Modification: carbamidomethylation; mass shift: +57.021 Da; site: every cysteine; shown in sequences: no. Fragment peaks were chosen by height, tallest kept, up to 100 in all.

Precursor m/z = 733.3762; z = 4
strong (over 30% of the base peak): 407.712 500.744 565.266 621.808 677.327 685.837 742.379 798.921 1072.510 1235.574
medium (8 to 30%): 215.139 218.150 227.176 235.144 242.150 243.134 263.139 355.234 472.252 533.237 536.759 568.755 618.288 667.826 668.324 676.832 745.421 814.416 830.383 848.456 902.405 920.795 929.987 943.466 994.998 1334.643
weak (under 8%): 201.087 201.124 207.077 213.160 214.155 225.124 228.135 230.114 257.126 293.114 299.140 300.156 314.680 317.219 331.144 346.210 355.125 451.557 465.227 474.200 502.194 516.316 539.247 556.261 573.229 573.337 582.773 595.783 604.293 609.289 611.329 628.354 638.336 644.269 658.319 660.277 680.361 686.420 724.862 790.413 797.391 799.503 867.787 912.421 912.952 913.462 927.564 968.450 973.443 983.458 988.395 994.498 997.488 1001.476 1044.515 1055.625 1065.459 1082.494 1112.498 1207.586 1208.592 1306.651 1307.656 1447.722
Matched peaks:
y4: 472.252
y5: 628.354
y5²⁺: 314.680
y7: 814.416
y7²⁺: 407.712
y8²⁺: 465.227
y9²⁺: 500.744
y10²⁺: 565.266
y11²⁺: 621.808
y12²⁺: 685.837
y13²⁺: 742.379
y14²⁺: 798.921
y15²⁺: 848.456
y16²⁺: 929.987
y23³⁺: 920.795
b3: 331.144
b7: 830.383
b8: 943.466
b9: 1072.510
b9²⁺: 536.759
b10: 1235.574
b10²⁺: 618.288
b11: 1334.643
b11²⁺: 667.826
b12: 1447.722
y5-NH3: 611.329
y7-NH3: 797.391
y8-NH3: 912.421
y9-NH3: 983.458
y10-NH3: 1112.498
y10-H2O²⁺: 556.261
y12-H2O²⁺: 676.832
y12-NH3²⁺: 677.327
y14-NH3²⁺: 790.413
b10-H2O²⁺: 609.289
a9: 1044.515
a10: 1207.586
a11: 1306.651
internal EA: 201.087
internal VL: 213.160
internal LQ-CO: 214.155
internal LE-CO: 215.139
internal LE-H2O: 225.124
internal LL: 227.176
internal YV-CO: 235.144
internal LQ: 242.150
internal LE: 243.134
internal YV: 263.139
internal EY: 293.114
internal LLQ: 355.234
b11²⁺+i: 668.324
a10+i: 1208.592
a11+i: 1307.656
Best candidate: AVCLRDDLEYVLLQIEADGERPAER (firm)
Modified residues: only the fixed ones | Theoretical neutral mass: 2929.4604 Da | Mass error: +5.2 ppm | Intensity explained: 80% | Cleavages seen: 16 of 24 | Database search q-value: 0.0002 | Taxon: Vibrio anguillarum | Precursor neutral mass: 2929.476 Da | Order not fixed by the main ion series: A1-V2, L4-D7, G19-E20, P22-R25

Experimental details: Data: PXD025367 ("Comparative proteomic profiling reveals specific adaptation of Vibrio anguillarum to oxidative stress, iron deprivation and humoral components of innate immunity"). This sample is of Vibrio anguillarum origin. Peptides were produced with trypsin as the protease. The spectra come from Q Exactive, and fragmentation was by HCD.